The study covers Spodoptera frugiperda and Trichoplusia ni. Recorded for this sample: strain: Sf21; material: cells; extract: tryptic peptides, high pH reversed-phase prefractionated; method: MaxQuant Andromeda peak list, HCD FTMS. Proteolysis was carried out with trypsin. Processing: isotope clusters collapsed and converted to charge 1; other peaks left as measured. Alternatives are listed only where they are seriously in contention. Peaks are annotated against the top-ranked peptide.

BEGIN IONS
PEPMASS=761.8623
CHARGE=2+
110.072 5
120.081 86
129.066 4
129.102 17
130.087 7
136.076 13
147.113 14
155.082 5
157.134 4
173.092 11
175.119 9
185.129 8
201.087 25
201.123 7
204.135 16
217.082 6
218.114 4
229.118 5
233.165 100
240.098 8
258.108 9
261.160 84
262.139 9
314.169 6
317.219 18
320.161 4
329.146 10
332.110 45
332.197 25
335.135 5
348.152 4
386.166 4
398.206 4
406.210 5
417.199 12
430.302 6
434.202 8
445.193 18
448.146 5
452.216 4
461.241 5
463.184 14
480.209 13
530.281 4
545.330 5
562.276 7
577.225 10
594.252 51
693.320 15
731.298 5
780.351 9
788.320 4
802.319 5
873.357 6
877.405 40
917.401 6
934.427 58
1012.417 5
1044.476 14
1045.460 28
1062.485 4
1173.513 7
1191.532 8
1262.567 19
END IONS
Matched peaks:
  147.113 y1 +K
  262.139 y2 +D
  480.209 y3 +W(+31.99)
  594.252 y4 +N
  693.320 y5 +V
  780.351 y6 +S
  877.405 y7 +P
  934.427 y8 +G
  1062.485 y9 +Q
  1191.532 y10 +E
  1262.567 y11 +A
  261.160 b2 +FL
  332.197 b3 +A
  461.241 b4 +E
  129.102 y1-H2O
  130.087 y1-NH3
  463.184 y3-NH3
  577.225 y4-NH3
  917.401 y8-NH3
  1044.476 y9-H2O
  1045.460 y9-NH3
  1173.513 y10-H2O
  233.165 a2
  155.082 internal GP
  157.134 internal LA-CO
  173.092 internal AE-CO
  185.129 internal LA
  201.087 internal AE
  240.098 internal EQ-H2O
  258.108 internal EQ
  314.169 internal LAE
  329.146 internal AEQ
  386.166 internal AEQG
  398.206 internal PSVN
  448.146 internal NW(+31.99)D
  731.298 internal PSVNW(+31.99)D
  120.081 imm. F
Shortlist: {"FLAEQGPSVNW(+31.99)DK": "90%"}
Modified residues: dioxidation on W11; Formula: C68H99N17O23; Calculated mass: 1521.7100 Da; Precursor mass error: +0.0 ppm; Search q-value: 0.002; Protein's organism: Spodoptera frugiperda; Observed mass: 1521.710 Da